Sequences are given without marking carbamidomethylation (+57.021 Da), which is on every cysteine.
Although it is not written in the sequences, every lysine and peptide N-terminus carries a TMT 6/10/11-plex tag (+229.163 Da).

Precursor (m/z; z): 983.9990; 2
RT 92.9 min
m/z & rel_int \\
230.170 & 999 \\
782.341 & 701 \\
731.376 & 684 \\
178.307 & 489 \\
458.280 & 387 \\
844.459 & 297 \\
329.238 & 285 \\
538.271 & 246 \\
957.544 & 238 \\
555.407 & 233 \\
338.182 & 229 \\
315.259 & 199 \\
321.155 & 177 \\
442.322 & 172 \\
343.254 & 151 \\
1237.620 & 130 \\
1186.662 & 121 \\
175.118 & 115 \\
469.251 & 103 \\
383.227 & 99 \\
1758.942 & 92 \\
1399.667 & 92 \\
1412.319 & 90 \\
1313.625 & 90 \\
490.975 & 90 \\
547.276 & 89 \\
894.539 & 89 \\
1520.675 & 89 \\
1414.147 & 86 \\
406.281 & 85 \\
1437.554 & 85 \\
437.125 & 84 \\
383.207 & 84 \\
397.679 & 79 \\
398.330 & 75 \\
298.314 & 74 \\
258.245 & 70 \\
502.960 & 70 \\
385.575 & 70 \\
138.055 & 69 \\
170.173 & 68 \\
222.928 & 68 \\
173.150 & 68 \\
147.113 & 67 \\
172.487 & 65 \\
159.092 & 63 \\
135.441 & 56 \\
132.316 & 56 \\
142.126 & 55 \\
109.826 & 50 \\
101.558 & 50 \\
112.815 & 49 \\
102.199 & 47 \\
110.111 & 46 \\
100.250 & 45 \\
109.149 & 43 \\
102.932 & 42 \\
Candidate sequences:
#1 LDTGDIIIDGGNSEYR, probability 0.99
Calculated mass: 1965.9846 Da | Backbone bonds with an ion: 8 of 15 | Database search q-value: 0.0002 | Source protein: 6-phosphogluconate dehydrogenase, decarboxylating (Pgd, Q9DCD0) | Position in protein: 92-107 | Neutral mass: 1965.983 Da | Peptide ends: one end was not made by the enzyme | Residues the ladder does not order: T3-D5, I8-D9, G10-E14
Annotation: y1 (175.118), y2 (338.182), y7 (782.341), b1 (343.254), b2 (458.280), b5 (731.376), b6 (844.459), b7 (957.544), y2-NH3 (321.155), a1 (315.259), whole tag (230.170)

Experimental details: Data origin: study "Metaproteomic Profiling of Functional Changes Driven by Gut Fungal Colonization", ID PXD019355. The material is from Mus musculus. The sample: material: jejunal tissue. Digested with trypsin. How were the spectra acquired? On Orbitrap Fusion Lumos, using HCD.